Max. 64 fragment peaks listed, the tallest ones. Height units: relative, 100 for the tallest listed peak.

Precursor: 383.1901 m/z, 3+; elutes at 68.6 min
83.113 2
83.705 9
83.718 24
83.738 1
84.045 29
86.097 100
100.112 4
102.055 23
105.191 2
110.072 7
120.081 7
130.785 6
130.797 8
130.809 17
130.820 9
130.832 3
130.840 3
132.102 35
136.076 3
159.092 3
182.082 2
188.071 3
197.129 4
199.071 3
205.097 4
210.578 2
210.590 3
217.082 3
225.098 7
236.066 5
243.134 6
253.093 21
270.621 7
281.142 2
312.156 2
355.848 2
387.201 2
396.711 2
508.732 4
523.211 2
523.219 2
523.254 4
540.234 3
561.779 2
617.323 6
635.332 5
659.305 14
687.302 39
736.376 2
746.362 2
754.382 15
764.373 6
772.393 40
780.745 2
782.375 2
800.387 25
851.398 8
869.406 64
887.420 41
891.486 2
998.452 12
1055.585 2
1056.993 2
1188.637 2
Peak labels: y(1) +L 132.102; b(2) +DH 253.093; b(4) +MR 540.234; b(4)++ 270.621; b(5) +F 687.302; b(6) +I 800.387; b(7) +S 887.420; b(8)++ +E 508.732; y(2)-H2O 243.134; b(4)-NH3 523.211; b(6)-H2O 782.375; b(7)-H2O 869.406; b(8)-H2O 998.452; a(2) 225.098; a(5) 659.305; a(6) 772.393; int(SE-H2O) 199.071; int(SE) 217.082; imm E-H2O 84.045; imm L/I 86.097; imm E 102.055; imm H 110.072; imm F 120.081
Putative IDs:
1) DHMRFISEL (99%)
Bonds covered: 6 of 8; From protein: Cytoplasmic FMR1-interacting protein 1 (CYFIP1, Q7L576); Location: 355-363; Taxon: Homo sapiens

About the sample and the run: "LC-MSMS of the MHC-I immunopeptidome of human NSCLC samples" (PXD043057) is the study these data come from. The material is from Homo sapiens. Experimental condition: material: lung tumor tissue; clinical group: non-small cell lung carcinoma; extract: MHC class I immunoprecipitation (W6/32), eluted peptides. Note that the peptides were measured with no protease digestion. Measurements were performed with orbitrap as the instrument.